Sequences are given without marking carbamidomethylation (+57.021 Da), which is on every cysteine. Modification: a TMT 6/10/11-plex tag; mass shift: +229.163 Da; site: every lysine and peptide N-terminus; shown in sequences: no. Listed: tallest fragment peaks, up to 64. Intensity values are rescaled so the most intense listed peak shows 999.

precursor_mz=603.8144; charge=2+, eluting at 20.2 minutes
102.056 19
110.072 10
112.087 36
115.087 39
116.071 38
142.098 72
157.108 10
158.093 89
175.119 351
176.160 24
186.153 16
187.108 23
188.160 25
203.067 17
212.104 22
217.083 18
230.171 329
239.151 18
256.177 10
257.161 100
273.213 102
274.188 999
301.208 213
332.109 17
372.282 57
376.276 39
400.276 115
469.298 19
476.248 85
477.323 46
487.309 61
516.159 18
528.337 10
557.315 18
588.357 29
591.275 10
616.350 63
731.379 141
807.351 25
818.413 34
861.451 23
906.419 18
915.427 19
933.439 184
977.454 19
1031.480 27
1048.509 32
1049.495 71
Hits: {"AVSEDSDVR": "confident"}
Chemical formula: C46[13C]4H84N13[15N]O20
Bond coverage: 8 of 8
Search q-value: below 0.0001
From protein: Alpha-protein kinase 3 (Alpk3, Q924C5)
Position in protein: 87-95
Peak assignments:
immonium E: 102.056
immonium R-NH3: 112.087
y1-H2O: 157.108
y1-NH3: 158.093
y1: 175.119
int(VS): 187.108
int(DS): 203.067
int(SE): 217.083
cleaved tag: 230.171
y2-H2O: 256.177
y2-NH3: 257.161
a1: 273.213
y2: 274.188
b1: 301.208
int(SED): 332.109
a2: 372.282
b2: 400.276
b3-H2O: 469.298
y4: 476.248
b3: 487.309
a4: 588.357
y5: 591.275
b4: 616.350
b5: 731.379
y7: 807.351
b6: 818.413
y8: 906.419
b7-H2O: 915.427
b7: 933.439

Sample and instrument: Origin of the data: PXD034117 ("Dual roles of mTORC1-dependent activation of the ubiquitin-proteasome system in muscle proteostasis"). organism=Mus musculus. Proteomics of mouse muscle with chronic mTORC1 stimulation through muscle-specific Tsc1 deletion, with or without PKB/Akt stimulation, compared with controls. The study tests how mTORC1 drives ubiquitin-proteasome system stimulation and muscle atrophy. The sample: material: skeletal muscle. enzyme=trypsin. Spectra from Q Exactive HF.